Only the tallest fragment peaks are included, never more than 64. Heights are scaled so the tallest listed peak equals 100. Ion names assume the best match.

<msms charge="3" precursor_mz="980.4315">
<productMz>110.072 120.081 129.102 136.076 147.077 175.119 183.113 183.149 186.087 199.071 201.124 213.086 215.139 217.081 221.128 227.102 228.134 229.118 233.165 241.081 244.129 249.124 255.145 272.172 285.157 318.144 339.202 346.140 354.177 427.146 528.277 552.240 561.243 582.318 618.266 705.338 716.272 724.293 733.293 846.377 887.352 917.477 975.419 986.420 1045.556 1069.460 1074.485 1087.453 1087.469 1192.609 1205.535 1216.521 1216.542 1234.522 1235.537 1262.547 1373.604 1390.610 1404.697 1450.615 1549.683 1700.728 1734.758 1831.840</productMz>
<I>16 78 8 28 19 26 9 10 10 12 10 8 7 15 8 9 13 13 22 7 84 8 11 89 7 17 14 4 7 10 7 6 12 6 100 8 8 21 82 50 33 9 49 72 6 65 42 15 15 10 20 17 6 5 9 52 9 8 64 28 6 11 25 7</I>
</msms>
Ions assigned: y1 +R (175.119); y2 +P (272.172); y4 +C[+57.0215]E (561.243); y5 +G (618.266); y6 +N[+0.9840] (733.293); y7 +L (846.377); y8 +E (975.419); y9 +V (1074.485); y10 +M (1205.535); y11 +G (1262.547); y12 +Q (1390.610); b5 (552.240); b7 +GD (724.293); b8 +Y (887.352); b9 +V (986.420); b10 +T (1087.469); b13 +FSE (1450.615); b14 +V (1549.683); b16 +QG (1734.758); y2-NH3 (255.145); y6-NH3 (716.272); b10-H2O (1069.460); b11-H2O (1216.521); internal VT-H2O (183.113); internal QG (186.087); internal SE-H2O (199.071); internal VT (201.124); internal SE (217.081); internal TF-CO (221.128); internal EP (227.102); internal VQ (228.134); internal EV (229.118); internal TF (249.124); internal VQG (285.157); Imm-H (110.072); Imm-F (120.081); Imm-Y (136.076)
Possible sequences:
1. HGLEDGDYVTFSEVQGMVELN[+0.9840]GC[+57.0215]EPR (99%)
Mass error: -0.8 ppm
Explained intensity: 73%
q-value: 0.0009
Species: Spodoptera frugiperda
Precursor neutral mass: 2938.273 Da

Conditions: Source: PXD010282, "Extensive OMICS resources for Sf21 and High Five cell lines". The study covers Spodoptera frugiperda and Trichoplusia ni. The sample: strain: Sf21; material: cells; extract: tryptic peptides, high pH reversed-phase prefractionated; method: MaxQuant Andromeda peak list, HCD FTMS. Protease for the digest: trypsin. The peak lists were processed by MaxQuant, which moves fragments of known charge to their 1+ m/z.